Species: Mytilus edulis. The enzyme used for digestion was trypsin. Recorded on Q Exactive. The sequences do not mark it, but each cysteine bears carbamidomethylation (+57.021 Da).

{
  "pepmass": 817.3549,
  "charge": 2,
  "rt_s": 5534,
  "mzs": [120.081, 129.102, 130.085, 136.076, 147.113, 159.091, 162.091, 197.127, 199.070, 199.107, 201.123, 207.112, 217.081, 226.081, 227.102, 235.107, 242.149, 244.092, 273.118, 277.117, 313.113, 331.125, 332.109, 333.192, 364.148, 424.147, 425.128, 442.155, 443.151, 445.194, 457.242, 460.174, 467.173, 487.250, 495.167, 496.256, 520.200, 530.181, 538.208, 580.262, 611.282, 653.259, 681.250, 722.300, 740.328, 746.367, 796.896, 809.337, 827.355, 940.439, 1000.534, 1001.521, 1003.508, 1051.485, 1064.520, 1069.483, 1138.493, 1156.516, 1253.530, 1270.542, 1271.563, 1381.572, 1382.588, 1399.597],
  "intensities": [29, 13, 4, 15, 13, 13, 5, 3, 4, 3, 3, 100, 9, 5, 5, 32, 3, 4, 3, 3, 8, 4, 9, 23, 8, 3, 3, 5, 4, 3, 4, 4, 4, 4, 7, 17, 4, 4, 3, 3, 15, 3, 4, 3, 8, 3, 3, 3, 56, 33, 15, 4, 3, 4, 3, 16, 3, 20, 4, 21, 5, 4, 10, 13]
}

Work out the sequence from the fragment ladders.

Precursor: m/z 817.3549; charge: 2+; neutral mass: 1632.695 Da.

y series read C-terminus first; origin at water plus a proton (19.018):
y1 147.113: +128.095 = K
y2 333.192: +186.079 = W
y3 496.256: +163.064 = Y
y4 611.282: +115.026 = D
y5 740.328: +129.046 = E
y6 827.355: +87.027 = S
y7 940.439: +113.084 = L/I
y8 1069.483: +129.044 = E
y9 1156.516: +87.033 = S
y11 1399.597: +243.081 = tentatively D + Q, or E + N, or G + W, order unknown
MH+ exceeds the last y ion by 234.11, corresponding to tentatively A + Y, or F + S, or H + P, order unknown

b fragments, read from the N-terminus, starting with one proton (1.007):
b2 235.107: +234.100 = tentatively A + Y, or F + S, or H + P, order unknown
b3 364.148: +129.041 = E

From b 364.148, y 1156.516 and the neutral mass: 114.05 = N

Combined: [gap 234.100]ENSELSEDYWK. These steps give only the mass of each gap. Mass does not tell L from I, so L stands for either.

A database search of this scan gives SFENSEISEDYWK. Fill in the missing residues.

- SF: calculated 234.100, observed 234.100
The peptide's calculated mass is 1632.694 Da.

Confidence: 0.99
Annotated peaks: y1 147.11, y2 333.19, y3 496.26, y4 611.28, y5 740.33, y6 827.36, y7 940.44, y8 1069.48, y9 1156.52, y11 1399.60, b2 235.11, b3 364.15, y1-H2O 129.10, y1-NH3 130.09, y9-H2O 1138.49, y10-NH3 1253.53, a2 207.11, int SE-H2O 199.07, int IS 201.12, int SE 217.08, int EN-H2O 226.08, int EN 244.09, int FE 277.12, int ENS-H2O 313.11, int ENS 331.13, int SED 332.11, int ISED 445.19, immonium F 120.08, immonium Y 136.08, immonium W 159.09